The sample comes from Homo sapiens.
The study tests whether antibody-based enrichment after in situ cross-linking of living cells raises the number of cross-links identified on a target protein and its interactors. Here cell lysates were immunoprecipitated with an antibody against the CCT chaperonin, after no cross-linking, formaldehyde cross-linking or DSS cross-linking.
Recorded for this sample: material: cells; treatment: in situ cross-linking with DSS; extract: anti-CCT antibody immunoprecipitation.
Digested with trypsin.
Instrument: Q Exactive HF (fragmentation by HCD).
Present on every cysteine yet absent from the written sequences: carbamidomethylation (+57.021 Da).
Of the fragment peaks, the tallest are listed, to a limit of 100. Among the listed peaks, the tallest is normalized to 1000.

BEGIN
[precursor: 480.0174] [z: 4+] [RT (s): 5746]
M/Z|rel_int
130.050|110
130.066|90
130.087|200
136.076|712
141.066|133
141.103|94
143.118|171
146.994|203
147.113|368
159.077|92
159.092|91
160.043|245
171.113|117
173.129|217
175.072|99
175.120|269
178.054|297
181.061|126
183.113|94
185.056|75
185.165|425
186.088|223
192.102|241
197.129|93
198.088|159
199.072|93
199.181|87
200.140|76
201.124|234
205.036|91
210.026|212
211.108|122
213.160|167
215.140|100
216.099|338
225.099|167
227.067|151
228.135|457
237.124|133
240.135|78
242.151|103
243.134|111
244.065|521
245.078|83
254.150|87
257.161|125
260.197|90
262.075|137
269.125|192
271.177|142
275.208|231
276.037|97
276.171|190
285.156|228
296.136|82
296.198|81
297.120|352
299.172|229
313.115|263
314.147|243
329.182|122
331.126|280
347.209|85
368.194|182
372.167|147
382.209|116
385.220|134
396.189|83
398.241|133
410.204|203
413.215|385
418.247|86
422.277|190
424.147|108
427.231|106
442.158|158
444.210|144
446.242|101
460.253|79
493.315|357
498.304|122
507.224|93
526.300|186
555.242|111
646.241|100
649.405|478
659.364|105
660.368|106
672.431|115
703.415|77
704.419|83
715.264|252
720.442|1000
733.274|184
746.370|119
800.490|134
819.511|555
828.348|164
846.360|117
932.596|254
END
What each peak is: 147.11 [y1], 275.21 [y2], 422.28 [y3], 493.32 [y4], 649.41 [y6], 720.44 [y7], 819.51 [y8], 932.60 [y9], 228.14 [b2], 285.16 [b3], 413.22 [b5], 526.30 [b6], 130.09 [y1-NH3], 703.42 [y7-NH3], 211.11 [b2-NH3], 396.19 [b5-NH3], 200.14 [a2], 257.16 [a3], 385.22 [a5], 498.30 [a6], 186.09 [int GGA], 242.15 [int GAL], 299.17 [int GGAL], 313.12 [int DSQ-H2O], 314.15 [int QGGA], 329.18 [int SQL], 331.13 [int DSQ], 347.21 [int AFK], 444.21 [int DSQL]
Sequences that fit:
- VQGGALEDSQLVAGVAFKK, probability 99%
PTMs: none; Molecular formula: C85H141N23O27; Cleavages seen: 12 of 18; Protein match: T-complex protein 1 subunit eta (CCT7, Q99832); Organism: Homo sapiens; Precursor neutral mass: 1916.040 Da; Residues the ladder does not order: V1-Q2, G4-A5, E7-Q10, G14-V15